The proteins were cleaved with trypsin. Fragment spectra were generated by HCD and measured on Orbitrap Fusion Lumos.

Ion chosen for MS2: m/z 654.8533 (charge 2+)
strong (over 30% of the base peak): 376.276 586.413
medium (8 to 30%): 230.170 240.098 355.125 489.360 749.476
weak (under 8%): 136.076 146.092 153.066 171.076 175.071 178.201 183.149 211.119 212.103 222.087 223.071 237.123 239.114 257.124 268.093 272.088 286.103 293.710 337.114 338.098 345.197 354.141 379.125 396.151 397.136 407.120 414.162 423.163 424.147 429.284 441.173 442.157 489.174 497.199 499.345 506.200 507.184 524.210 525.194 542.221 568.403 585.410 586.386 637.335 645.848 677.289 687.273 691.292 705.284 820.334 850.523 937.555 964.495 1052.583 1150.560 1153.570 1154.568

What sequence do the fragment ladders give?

The precursor m/z of 654.8533 at charge 2+ translates to a neutral mass of 1307.692 Da.

Starting from water plus a proton (19.018), the y series reads from the C-terminus:
y1 376.276: +357.258 = K(+229.16)
y2 489.360: +113.084 = L/I
y3 586.413: +97.053 = P
y4 749.476: +163.063 = Y
y5 850.523: +101.047 = T
y6 937.555: +87.032 = S
y7 1052.583: +115.028 = D
Subtract the last y ion from the whole peptide (MH+): 256.12 = perhaps Q + Q

That gives <256.12>DSTYPLK(tmt); these steps do not settle the rest. Each L may be isoleucine.

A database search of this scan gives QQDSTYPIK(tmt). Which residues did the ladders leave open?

QQ weighs 256.117, for the gap of 256.12.
Total: 1307.692 Da calculated, 1307.692 Da from the precursor.

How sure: 99%
Annotation: 376.276 is y1, 489.360 is y2, 586.413 is y3, 749.476 is y4, 850.523 is y5, 937.555 is y6, 1052.583 is y7, 257.124 is b2, 568.403 is y3-H2O, 239.114 is b2-H2O, 240.098 is b2-NH3, 354.141 is b3-H2O, 355.125 is b3-NH3, 441.173 is b4-H2O, 442.157 is b4-NH3, 542.221 is b5-H2O, 705.284 is b6-H2O, 645.848 is parent-H2O 2+, 136.076 is imm(Y), 230.170 is cleaved tag